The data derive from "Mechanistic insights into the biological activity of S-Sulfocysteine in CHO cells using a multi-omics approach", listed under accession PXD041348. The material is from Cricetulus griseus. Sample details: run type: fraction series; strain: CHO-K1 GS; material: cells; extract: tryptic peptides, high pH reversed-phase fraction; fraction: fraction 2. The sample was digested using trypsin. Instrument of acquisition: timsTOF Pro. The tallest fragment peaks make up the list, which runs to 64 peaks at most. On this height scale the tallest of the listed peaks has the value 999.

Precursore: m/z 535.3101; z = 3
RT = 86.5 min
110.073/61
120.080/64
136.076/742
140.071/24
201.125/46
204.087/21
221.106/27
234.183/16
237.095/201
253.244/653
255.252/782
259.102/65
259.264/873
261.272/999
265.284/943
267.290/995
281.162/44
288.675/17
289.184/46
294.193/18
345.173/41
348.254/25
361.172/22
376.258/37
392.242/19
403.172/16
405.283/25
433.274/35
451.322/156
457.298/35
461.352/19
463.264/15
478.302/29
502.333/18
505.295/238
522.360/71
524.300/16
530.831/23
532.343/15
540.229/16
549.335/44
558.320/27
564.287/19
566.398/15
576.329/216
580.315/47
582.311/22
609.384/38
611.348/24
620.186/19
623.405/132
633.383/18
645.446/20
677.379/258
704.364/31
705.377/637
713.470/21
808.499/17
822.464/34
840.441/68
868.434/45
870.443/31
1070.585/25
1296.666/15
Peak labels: immonium Y at 136.076, a1 at 348.254, b1 at 376.258, y1 at 451.322, b2 at 505.295, y2 at 522.360, b3-18 at 558.320, b3 at 576.329, y3 at 623.405, a4 at 677.379, b4 at 705.377, a5 at 840.441, b5 at 868.434
Potential peptides:
- [TMTpro]-AEAEYITAK[TMTpro]	confident, 99%
PTMs: a TMTpro tag on the N-terminus and a TMTpro tag on K9 | Molecular formula: C60[13C]14H120N12[15N]4O22 | Precursor error: -1.8 ppm | Explained intensity: 28% | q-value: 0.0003 | Protein: RAB6-interacting golgin (Gorab, G3HPM4) | Residues: 226-234 | Organism: Cricetulus griseus